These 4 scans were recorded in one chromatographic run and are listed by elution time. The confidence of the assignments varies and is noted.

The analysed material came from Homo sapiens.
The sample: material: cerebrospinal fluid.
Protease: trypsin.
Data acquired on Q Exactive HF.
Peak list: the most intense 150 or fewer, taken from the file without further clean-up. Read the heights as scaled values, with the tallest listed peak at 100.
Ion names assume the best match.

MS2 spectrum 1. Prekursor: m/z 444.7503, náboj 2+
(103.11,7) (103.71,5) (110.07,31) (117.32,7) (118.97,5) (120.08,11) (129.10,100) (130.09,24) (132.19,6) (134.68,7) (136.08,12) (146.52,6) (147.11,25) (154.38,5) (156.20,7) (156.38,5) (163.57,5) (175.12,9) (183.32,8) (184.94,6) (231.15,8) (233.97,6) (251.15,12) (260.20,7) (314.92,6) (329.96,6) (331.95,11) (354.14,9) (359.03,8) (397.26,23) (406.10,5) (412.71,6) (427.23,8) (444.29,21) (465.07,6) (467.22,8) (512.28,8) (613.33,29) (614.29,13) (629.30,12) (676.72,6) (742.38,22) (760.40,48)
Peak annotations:
| m/z | ion |
|---|---|
| 110.07 | imm. H |
| 120.08 | imm. F |
| 129.10 | y1-H2O |
| 130.09 | y1-NH3 |
| 147.11 | y1 |
| 251.15 | int(HL) |
| 260.20 | y2 |
| 354.14 | int(TDH) |
| 397.26 | y3 |
| 467.22 | int(TDHL) |
| 512.28 | y4 |
| 613.33 | y5 |
| 629.30 | b5 |
| 742.38 | b6 |
| 760.40 | y6 |
Interpretation: KFTDHLK
Confidence: secure
Mods: none
Backbone bonds with an ion: 6 of 6
Protein match: Haptoglobin (HP, P00738)
Protein positions: 291-297

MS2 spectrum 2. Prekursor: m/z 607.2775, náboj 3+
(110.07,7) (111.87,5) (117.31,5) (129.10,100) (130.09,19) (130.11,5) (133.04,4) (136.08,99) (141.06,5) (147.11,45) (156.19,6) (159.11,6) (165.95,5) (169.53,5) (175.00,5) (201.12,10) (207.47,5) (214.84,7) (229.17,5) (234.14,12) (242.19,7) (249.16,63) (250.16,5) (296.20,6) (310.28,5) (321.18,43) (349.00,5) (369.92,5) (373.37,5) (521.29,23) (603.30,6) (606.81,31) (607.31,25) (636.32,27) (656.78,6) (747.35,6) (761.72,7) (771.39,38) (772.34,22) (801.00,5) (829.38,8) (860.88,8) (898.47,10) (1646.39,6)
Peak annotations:
| m/z | ion |
|---|---|
| 110.07 | imm. H |
| 129.10 | y1-H2O |
| 130.09 | y1-NH3 |
| 130.11 | y1-H2O iso1 |
| 147.11 | y1 |
| 771.39 | y6 |
| 772.34 | b12 2+ |
Interpretation: KMLFFM[+15.9949]MCHPNFEK at M+1
Confidence: outside chance
Also possible: KMLFFMM[+15.9949]CHPNFEK at M+1 [outside chance]

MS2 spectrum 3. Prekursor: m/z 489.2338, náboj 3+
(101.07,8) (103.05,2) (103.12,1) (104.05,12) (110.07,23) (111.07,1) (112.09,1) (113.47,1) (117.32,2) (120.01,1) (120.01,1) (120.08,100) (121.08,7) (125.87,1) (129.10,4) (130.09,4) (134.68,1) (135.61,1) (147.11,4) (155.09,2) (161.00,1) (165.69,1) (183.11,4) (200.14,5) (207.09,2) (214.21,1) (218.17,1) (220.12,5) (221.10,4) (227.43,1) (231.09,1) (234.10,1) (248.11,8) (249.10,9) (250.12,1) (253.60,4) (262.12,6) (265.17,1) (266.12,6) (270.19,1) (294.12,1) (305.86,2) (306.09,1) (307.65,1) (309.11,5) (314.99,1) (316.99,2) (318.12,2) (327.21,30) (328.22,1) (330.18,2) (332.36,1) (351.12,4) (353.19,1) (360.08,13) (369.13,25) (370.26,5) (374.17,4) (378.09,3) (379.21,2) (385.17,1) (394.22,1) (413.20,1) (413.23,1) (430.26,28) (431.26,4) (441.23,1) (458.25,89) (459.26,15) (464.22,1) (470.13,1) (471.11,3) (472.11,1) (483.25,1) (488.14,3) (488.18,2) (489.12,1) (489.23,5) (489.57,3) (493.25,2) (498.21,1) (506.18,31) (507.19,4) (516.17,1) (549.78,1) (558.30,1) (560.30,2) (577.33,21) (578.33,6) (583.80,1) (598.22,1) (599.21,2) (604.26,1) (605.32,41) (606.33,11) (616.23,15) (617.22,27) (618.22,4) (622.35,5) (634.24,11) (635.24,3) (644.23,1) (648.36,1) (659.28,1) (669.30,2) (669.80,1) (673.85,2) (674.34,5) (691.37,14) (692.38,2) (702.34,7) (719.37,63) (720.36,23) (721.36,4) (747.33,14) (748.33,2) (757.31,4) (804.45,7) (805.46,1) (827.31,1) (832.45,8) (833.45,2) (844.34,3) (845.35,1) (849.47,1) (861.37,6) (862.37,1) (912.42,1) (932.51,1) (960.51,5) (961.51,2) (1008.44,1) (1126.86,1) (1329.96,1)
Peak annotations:
| m/z | ion |
|---|---|
| 101.07 | imm. Q |
| 104.05 | imm. M |
| 110.07 | imm. H |
| 111.07 | imm. H iso1 |
| 112.09 | imm. R-NH3 |
| 120.08 | imm. F |
| 121.08 | imm. F iso1 |
| 129.10 | y1-H2O |
| 130.09 | y1-NH3 |
| 147.11 | y1 |
| 253.60 | y3 2+ |
| 262.12 | int(FN) |
| 266.12 | int(QH) |
| 270.19 | b2 |
| 309.11 | y4-NH3 2+ |
| 327.21 | b3 |
| 328.22 | b3 iso1 |
| 351.12 | y2-H2O |
| 360.08 | int(HC[+119.0041]) |
| 369.13 | y2 |
| 374.17 | y5 2+ |
| 379.21 | int(IQH) |
| 430.26 | a4 |
| 431.26 | a4 iso1 |
| 441.23 | b4-NH3 |
| 458.25 | b4 |
| 459.26 | b4 iso1 |
| 488.14 | int(QHC[+119.0041]) |
| 488.18 | y3-H2O |
| 489.23 | parent 3+ |
| 489.57 | parent 3+ iso1 |
| 493.25 | int(NIQH) |
| 506.18 | y3 |
| 507.19 | y3 iso1 |
| 577.33 | a5 |
| 578.33 | a5 iso1 |
| 605.32 | b5 |
| 606.33 | b5 iso1 |
| 616.23 | y4-H2O |
| 617.22 | y4-NH3 |
| 618.22 | y4-NH3 iso1 |
| 634.24 | y4 |
| 635.24 | y4 iso1 |
| 691.37 | a6 |
| 692.38 | a6 iso1 |
| 702.34 | b6-NH3 |
| 719.37 | b6 |
| 720.36 | b6 iso1 |
| 747.33 | y5 |
| 748.33 | y5 iso1 |
| 804.45 | a7 |
| 805.46 | a7 iso1 |
| 832.45 | b7 |
| 833.45 | b7 iso1 |
| 844.34 | y6-NH3 |
| 845.35 | y6-NH3 iso1 |
| 861.37 | y6 |
| 862.37 | y6 iso1 |
| 932.51 | a8 |
| 960.51 | b8 |
| 961.51 | b8 iso1 |
| 1008.44 | y7 |
Interpretation: RLGMFNIQHC[+119.0041]K
Confidence: uncertain

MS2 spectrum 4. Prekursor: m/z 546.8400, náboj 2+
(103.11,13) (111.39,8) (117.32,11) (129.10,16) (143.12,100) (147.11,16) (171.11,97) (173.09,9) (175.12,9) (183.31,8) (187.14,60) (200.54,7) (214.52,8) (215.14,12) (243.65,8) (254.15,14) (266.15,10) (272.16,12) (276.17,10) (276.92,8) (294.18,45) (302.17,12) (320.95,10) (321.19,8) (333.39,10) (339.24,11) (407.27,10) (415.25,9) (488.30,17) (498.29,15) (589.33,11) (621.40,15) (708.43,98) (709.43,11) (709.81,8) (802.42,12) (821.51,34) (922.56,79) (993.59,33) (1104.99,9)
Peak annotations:
| m/z | ion |
|---|---|
| 129.10 | y1-H2O |
| 143.12 | a2 |
| 147.11 | y1 |
| 171.11 | b2 |
| 173.09 | int(AT) |
| 187.14 | int(TL-CO) |
| 215.14 | int(TL) |
| 254.15 | b3-H2O |
| 272.16 | b3 |
| 276.17 | y2-H2O |
| 294.18 | y2 |
| 302.17 | int(TLS) |
| 407.27 | y3 |
| 415.25 | int(LSTL) |
| 488.30 | y9-H2O 2+ |
| 621.40 | y5 |
| 708.43 | y6 |
| 709.43 | y6 iso1 |
| 821.51 | y7 |
| 922.56 | y8 |
| 993.59 | y9 |
Interpretation: VATLSTLLFK
Confidence: secure
Mods: none
Backbone bonds with an ion: 8 of 9
Protein match: V-set and immunoglobulin domain-containing protein 4 (VSIG4, Q9Y279)
Protein positions: 190-199